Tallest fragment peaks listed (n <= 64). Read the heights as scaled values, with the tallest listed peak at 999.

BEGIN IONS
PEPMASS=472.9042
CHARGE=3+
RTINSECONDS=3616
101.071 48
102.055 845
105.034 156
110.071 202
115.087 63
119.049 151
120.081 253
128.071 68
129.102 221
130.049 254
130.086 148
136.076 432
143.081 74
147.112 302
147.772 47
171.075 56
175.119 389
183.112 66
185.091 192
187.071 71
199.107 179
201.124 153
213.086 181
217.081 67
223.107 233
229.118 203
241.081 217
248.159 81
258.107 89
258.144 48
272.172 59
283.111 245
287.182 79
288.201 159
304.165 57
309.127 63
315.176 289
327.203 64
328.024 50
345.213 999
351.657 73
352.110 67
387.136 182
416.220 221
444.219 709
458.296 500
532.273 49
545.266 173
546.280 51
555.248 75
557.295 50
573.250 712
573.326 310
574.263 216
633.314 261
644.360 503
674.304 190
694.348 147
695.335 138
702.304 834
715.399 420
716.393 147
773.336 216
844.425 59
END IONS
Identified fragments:
| m/z | ion |
|---|---|
| 345.213 | y3 |
| 102.055 | immonium E |
| 702.304 | b6 |
| 444.219 | b4 |
| 644.360 | y6 |
| 458.296 | y4 |
| 715.399 | y7 |
| 573.326 | y5 |
| 147.112 | y1 |
| 315.176 | b3 |
| 129.102 | y1-H2O |
| 773.336 | b7 |
| 229.118 | int. DL |
| 674.304 | a6 |
| 199.107 | int. PT |
| 201.124 | int. DL-CO |
| 130.086 | y1-NH3 |
| 258.107 | int. AAD |
| 248.159 | y2 |
| 287.182 | a3 |
| 555.248 | b5-H2O |
| 143.081 | int. AA |
| 351.657 | b6^2 |
| 187.071 | int. AD |
| 327.203 | y3-H2O |
| 115.087 | int. AA-CO |
Proposed peptide: RSAEEEAADLPTK
Confidence: 99%
Mods: none | Theoretical neutral mass: 1415.6892 Da | Precursor error: +1.1 ppm | Bonds covered: 9 of 12 | Source protein: PEST proteolytic signal-containing nuclear protein (PCNP, Q8WW12) | Taxon: Homo sapiens | Measured neutral mass: 1415.691 Da

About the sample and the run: The sample was taken from Homo sapiens. Conditions of this sample: material: colorectal tissue, microdissected cells (FFPE); clinical group: normal mucosa. The proteins were cleaved with trypsin. Ion dissociation was performed by HCD.